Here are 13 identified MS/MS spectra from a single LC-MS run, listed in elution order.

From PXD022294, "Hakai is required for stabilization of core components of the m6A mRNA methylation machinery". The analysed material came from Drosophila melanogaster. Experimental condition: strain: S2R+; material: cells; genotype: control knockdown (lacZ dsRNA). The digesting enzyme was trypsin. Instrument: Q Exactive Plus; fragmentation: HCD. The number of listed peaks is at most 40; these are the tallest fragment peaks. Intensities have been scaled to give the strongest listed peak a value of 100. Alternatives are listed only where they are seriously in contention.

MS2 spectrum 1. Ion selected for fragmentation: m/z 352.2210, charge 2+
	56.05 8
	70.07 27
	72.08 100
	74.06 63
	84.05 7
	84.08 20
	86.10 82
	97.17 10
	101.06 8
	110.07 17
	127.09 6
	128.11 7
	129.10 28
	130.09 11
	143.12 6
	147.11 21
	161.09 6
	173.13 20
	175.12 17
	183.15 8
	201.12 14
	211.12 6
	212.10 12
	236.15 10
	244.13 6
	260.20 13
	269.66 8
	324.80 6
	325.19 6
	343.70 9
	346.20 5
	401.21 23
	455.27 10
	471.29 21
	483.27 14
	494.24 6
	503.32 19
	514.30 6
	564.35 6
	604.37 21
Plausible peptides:
#1 VTGSVIK, probability 90%
Modified residues: none; Formula: C31H58N8O10; Backbone bonds with an ion: 4 of 6
Fragment ions: 72.08 (immonium V), 74.06 (immonium T), 84.08 (immonium K-NH3), 86.10 (immonium L/I), 129.10 (y1-H2O), 130.09 (y1-NH3), 147.11 (y1), 173.13 (a2), 201.12 (b2), 244.13 (internal GSV), 260.20 (y2), 503.32 (y5), 604.37 (y6)

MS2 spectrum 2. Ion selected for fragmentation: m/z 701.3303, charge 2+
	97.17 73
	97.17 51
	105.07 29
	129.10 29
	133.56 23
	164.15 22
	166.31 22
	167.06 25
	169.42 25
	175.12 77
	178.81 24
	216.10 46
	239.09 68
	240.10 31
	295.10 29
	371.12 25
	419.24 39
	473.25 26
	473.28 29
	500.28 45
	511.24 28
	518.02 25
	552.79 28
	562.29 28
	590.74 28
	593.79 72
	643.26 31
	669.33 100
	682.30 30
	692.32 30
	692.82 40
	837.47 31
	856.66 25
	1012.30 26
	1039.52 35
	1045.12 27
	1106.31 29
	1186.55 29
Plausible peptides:
#1 SQM[+15.9949]SDNLHNAIR, probability 90%
Modified residues: oxidation on M3; Formula: C55H92N20O21S; Backbone bonds with an ion: 5 of 11; Protein match: PH and SEC7 domain-containing protein (Efa6, E1JIT7)
Fragment ions: 175.12 (y1), 216.10 (b2), 419.24 (y7^2), 473.28 (y4), 593.79 (y10^2), 669.33 (parent-CH4SO^2), 692.32 (parent-H2O^2), 692.82 (parent-NH3^2), 837.47 (y7), 1039.52 (y9), 1186.55 (y10)

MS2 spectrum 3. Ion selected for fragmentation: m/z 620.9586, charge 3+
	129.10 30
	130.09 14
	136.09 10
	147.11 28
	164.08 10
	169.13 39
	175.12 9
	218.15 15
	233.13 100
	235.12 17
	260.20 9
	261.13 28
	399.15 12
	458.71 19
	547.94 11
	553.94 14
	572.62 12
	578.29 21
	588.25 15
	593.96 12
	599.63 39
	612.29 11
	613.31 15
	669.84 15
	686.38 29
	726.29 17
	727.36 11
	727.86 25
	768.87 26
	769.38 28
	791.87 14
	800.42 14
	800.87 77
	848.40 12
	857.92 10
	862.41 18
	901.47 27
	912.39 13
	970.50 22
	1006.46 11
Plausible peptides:
#1 M[+15.9949]IM[+15.9949]DTQAHTNPNNTIK, probability 99%
Modified residues: oxidation on M1 and oxidation on M3; Formula: C75H125N23O28S2; Backbone bonds with an ion: 8 of 15; Protein match: Phosphoribosylformylglycinamidine synthase (Pfas, P35421)
Fragment ions: 129.10 (y1-H2O), 130.09 (y1-NH3), 147.11 (y1), 233.13 (a2), 260.20 (y2), 261.13 (b2), 588.25 (b10^2), 599.63 (parent-CH4SO^3), 669.84 (y12^2), 686.38 (y6), 727.36 (y13^2), 768.87 (y14-CH4SO^2), 769.38 (y14-CH4SO^2 iso1), 791.87 (y14-H2O^2), 800.42 (y7), 800.87 (y14^2), 901.47 (y8)

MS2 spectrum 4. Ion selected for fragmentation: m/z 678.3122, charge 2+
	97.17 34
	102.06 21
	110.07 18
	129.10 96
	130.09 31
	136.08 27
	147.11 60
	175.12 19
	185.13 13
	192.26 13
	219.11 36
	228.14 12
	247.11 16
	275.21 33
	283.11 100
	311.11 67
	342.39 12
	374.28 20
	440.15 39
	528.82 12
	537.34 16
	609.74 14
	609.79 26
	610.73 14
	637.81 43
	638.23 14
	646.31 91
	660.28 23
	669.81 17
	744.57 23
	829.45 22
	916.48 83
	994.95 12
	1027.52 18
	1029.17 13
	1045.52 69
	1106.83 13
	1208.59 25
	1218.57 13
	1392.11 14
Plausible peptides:
#1 M[+15.9949]YESYEYVKK, probability 99%
Modified residues: oxidation on M1; Formula: C62H90N12O20S; Backbone bonds with an ion: 8 of 9; Protein match: Dynein heavy chain, cytoplasmic (Dhc64C, P37276)
Fragment ions: 102.06 (immonium E), 129.10 (y1-H2O), 130.09 (y1-NH3), 136.08 (immonium Y), 147.11 (y1), 247.11 (b2-CH4SO), 275.21 (y2), 283.11 (a2), 311.11 (b2), 374.28 (y3), 440.15 (b3), 537.34 (y4), 646.31 (parent-CH4SO^2), 829.45 (y6), 916.48 (y7), 1027.52 (y8-H2O), 1045.52 (y8), 1208.59 (y9)

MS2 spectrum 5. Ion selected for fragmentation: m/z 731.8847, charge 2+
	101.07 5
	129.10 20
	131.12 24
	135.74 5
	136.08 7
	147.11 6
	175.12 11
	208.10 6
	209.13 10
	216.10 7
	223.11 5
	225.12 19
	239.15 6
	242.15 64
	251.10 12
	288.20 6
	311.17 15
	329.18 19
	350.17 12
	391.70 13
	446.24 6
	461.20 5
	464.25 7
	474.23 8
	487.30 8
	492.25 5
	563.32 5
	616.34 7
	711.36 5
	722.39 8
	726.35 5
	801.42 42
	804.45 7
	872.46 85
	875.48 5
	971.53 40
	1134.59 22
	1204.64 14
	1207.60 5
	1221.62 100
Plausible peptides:
#1 LQSYVAANEAQLR, probability 99%
Modified residues: none; Formula: C63H103N19O21; Backbone bonds with an ion: 9 of 12; Protein match: Nuclear pore complex protein Nup214 (Nup214, Q9W1X4)
Fragment ions: 101.07 (immonium Q), 136.08 (immonium Y), 175.12 (y1), 216.10 (internal QS), 223.11 (internal SY-CO), 225.12 (b2-NH3), 242.15 (b2), 251.10 (internal SY), 288.20 (y2), 311.17 (b3-H2O), 329.18 (b3), 350.17 (internal SYV), 464.25 (a4), 474.23 (b4-H2O), 487.30 (y4), 492.25 (b4), 616.34 (y5), 801.42 (y7), 872.46 (y8), 971.53 (y9), 1134.59 (y10), 1221.62 (y11)

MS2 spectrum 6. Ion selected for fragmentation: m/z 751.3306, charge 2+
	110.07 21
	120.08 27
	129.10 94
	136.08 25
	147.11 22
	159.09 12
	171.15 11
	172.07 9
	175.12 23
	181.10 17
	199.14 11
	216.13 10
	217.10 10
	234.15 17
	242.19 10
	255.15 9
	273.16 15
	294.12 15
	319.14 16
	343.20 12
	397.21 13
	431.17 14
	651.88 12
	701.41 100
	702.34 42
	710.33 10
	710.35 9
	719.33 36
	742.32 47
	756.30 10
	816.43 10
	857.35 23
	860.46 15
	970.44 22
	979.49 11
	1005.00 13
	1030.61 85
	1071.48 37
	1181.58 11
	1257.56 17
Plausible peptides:
#1 M[+15.9949]PWTITDEDYSK, probability 99%
Modified residues: oxidation on M1; Formula: C66H96N14O24S; Backbone bonds with an ion: 8 of 11
Fragment ions: 129.10 (y1-H2O), 136.08 (immonium Y), 147.11 (y1), 159.09 (immonium W), 181.10 (b2-CH4SO), 216.13 (y2-H2O), 217.10 (a2), 234.15 (y2), 397.21 (y3), 431.17 (b3), 719.33 (parent-CH4SO^2), 742.32 (parent-H2O^2), 756.30 (y6), 857.35 (y7), 970.44 (y8), 1071.48 (y9), 1257.56 (y10)

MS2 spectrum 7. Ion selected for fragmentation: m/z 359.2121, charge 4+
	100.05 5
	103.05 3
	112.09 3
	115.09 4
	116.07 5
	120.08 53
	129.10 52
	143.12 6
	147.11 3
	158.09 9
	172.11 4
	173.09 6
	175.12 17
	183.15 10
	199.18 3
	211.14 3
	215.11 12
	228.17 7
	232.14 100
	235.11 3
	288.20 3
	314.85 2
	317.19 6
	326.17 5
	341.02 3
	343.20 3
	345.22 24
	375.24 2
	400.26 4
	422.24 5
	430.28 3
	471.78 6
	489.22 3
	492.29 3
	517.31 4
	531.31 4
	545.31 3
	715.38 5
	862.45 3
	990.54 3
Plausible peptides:
#1 VKFNKPIDFIGR, probability 98%
Modified residues: none; Formula: C68H108N18O16; Backbone bonds with an ion: 6 of 11; Protein match: RE39339p (Pdpr, Q8MQN6)
Fragment ions: 112.09 (immonium R-NH3), 120.08 (immonium F), 158.09 (y1-NH3), 175.12 (y1), 211.14 (b2-NH3), 215.11 (y2-NH3), 228.17 (b2), 232.14 (y2), 314.85 (b8^3), 326.17 (internal PID), 345.22 (y3), 375.24 (b3), 471.78 (b8^2), 492.29 (y4), 545.31 (b9^2)

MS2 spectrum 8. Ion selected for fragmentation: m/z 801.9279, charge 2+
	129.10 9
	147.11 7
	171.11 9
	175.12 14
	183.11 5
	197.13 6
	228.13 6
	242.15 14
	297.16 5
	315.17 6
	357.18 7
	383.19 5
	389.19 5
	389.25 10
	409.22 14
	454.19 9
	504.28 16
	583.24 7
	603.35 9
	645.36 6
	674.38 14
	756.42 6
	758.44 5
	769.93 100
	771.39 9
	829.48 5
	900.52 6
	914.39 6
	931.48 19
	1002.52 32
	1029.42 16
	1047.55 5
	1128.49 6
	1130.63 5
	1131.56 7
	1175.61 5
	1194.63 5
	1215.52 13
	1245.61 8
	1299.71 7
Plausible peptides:
#1 LNSLQM[+15.9949]AALLQQEK, probability 90%
Modified residues: oxidation on M6; Formula: C68H119N19O23S; Backbone bonds with an ion: 9 of 13; Protein match: LD24616p (cno, Q95TT5)
Fragment ions: 129.10 (y1-H2O), 147.11 (y1), 228.13 (b2), 297.16 (b3-H2O), 315.17 (b3), 645.36 (y5), 758.44 (y6), 769.93 (parent-CH4SO^2), 829.48 (y7), 900.52 (y8), 1047.55 (y9), 1175.61 (y10)
Looks chimeric with: LGADNEAQEAVDTLR [z=2] - 171.11 (b2), 175.12 (y1), 242.15 (b3), 357.18 (b4), 389.25 (y3), 504.28 (y4), 603.35 (y5), 674.38 (y6), 931.48 (y8), 1002.52 (y9), 1245.61 (y11)

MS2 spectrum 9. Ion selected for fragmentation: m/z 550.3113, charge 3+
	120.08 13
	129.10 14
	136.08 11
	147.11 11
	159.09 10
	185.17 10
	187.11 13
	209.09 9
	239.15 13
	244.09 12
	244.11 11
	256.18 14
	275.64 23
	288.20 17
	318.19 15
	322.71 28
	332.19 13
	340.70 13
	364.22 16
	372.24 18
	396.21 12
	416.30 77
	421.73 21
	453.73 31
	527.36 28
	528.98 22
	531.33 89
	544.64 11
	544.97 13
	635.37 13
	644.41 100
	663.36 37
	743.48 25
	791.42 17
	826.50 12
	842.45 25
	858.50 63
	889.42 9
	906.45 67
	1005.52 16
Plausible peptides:
#1 VRFM[+15.9949]LQDVIDLRK, probability 99%
Modified residues: oxidation on M4; Formula: C73H125N21O20S; Backbone bonds with an ion: 9 of 12; Protein match: Eukaryotic translation initiation factor 4G1, isoform B (eIF4G1, A8DZ29)
Fragment ions: 120.08 (immonium F), 129.10 (y1-H2O), 147.11 (y1), 239.15 (b2-NH3), 244.09 (internal QD), 256.18 (b2), 275.64 (b4^2), 322.71 (y5^2), 332.19 (b5^2), 372.24 (y6^2), 396.21 (b6^2), 416.30 (y3), 453.73 (b7^2), 528.98 (parent-CH4SO^3), 531.33 (y4), 544.64 (parent-NH3^3), 544.97 (parent-NH3^3 iso1), 635.37 (a5), 644.41 (y5), 663.36 (b5), 743.48 (y6), 791.42 (b6), 842.45 (b7-CH4SO), 858.50 (y7), 889.42 (b7-NH3), 906.45 (b7), 1005.52 (b8)

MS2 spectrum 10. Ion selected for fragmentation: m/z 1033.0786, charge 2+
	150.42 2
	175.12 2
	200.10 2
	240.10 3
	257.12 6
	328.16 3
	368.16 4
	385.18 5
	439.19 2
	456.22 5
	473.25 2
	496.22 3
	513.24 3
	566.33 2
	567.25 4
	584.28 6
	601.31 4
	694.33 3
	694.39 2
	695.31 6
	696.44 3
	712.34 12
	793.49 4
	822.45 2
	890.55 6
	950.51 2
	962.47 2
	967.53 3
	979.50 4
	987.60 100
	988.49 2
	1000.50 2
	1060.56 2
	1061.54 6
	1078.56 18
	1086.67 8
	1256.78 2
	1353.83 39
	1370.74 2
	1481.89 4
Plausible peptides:
#1 AQQQQQPGLVPPPPPTILR, probability 99%
Modified residues: none; Formula: C93H153N27O26; Backbone bonds with an ion: 12 of 18; Protein match: Not1, isoform H (Not1, A0A0B4LEZ3)
Fragment ions: 175.12 (y1), 200.10 (b2), 257.12 (internal QQ), 328.16 (b3), 385.18 (internal QQQ), 439.19 (b4-NH3), 456.22 (b4), 513.24 (internal QQQQ), 567.25 (b5-NH3), 584.28 (b5), 694.33 (b6-H2O), 695.31 (b6-NH3), 696.44 (y6), 712.34 (b6), 793.49 (y7), 890.55 (y8), 962.47 (b9-NH3), 979.50 (b9), 987.60 (y9), 1060.56 (b10-H2O), 1061.54 (b10-NH3), 1078.56 (b10), 1086.67 (y10), 1256.78 (y12), 1353.83 (y13), 1481.89 (y14)

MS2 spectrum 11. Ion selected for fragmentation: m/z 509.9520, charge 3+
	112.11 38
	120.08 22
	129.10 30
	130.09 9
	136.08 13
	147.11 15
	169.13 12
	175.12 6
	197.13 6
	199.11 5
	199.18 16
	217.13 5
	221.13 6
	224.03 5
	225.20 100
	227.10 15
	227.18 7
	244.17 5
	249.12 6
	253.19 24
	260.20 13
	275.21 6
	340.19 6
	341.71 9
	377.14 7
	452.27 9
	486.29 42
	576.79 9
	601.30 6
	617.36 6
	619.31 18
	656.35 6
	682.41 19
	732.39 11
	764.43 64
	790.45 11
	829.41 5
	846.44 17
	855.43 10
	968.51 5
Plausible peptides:
#1 KLDFDLNPVPEIK, probability 99%
Modified residues: none; Formula: C71H114N16O21; Backbone bonds with an ion: 6 of 12; Protein match: BcDNA.LD26050 (wde, Q7KMH9)
Fragment ions: 120.08 (immonium F), 129.10 (y1-H2O), 130.09 (y1-NH3), 147.11 (y1), 260.20 (y2), 340.19 (b3-NH3), 341.71 (y6^2), 486.29 (y4), 601.30 (b5-H2O), 619.31 (b5), 682.41 (y6), 732.39 (b6), 764.43 (parent^2), 829.41 (b7-NH3), 846.44 (b7)

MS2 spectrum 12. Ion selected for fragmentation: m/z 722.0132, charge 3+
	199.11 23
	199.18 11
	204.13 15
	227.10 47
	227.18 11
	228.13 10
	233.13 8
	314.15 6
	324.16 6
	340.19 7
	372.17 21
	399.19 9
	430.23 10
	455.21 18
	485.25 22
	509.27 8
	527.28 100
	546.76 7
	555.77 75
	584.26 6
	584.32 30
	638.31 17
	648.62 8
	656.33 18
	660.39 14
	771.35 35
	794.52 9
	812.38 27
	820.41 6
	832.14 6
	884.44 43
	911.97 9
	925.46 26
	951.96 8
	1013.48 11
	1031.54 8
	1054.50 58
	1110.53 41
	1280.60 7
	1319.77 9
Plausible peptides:
#1 AYHLVC[+125.0477]LEPELDEPPEGK, probability 99%
Modified residues: N-ethylmaleimide on C6; Formula: C97H146N22O32S; Backbone bonds with an ion: 13 of 17
Fragment ions: 199.11 (internal EP-CO), 204.13 (y2), 227.10 (internal EP), 324.16 (internal EPP), 340.19 (internal LEP), 372.17 (b3), 430.23 (y4), 455.21 (internal PELD), 485.25 (b4), 509.27 (y5-H2O), 527.28 (y5), 546.76 (y10-H2O^2), 555.77 (y10^2), 584.26 (internal PELDE), 584.32 (b5), 638.31 (y6-H2O), 656.33 (y6), 771.35 (y7), 812.38 (b6), 884.44 (y8), 925.46 (b7), 1013.48 (y9), 1054.50 (b8), 1110.53 (y10), 1280.60 (b10)

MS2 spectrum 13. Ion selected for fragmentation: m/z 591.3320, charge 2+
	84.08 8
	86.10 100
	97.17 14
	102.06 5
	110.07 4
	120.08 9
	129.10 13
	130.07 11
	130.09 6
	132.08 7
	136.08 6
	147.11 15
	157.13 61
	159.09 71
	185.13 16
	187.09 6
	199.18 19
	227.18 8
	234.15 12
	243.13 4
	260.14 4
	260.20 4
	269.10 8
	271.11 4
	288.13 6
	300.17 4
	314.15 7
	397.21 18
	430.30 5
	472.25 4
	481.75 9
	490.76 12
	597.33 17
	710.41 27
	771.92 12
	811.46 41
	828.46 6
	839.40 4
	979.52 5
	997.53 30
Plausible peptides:
#1 ALWTLSIYSK, probability 99%
Modified residues: none; Formula: C57H88N12O15; Backbone bonds with an ion: 7 of 9; Protein match: Importin-9 (Ipo9, Q9VGP4)
Fragment ions: 84.08 (immonium K-NH3), 86.10 (immonium L/I), 129.10 (y1-H2O), 130.09 (y1-NH3), 136.08 (immonium Y), 147.11 (y1), 157.13 (a2), 159.09 (immonium W), 185.13 (b2), 234.15 (y2), 260.14 (internal WT-CO), 288.13 (internal WT), 300.17 (internal LW), 397.21 (y3), 472.25 (b4), 490.76 (y8-NH3^2), 597.33 (y5), 710.41 (y6), 811.46 (y7), 979.52 (y8-H2O), 997.53 (y8)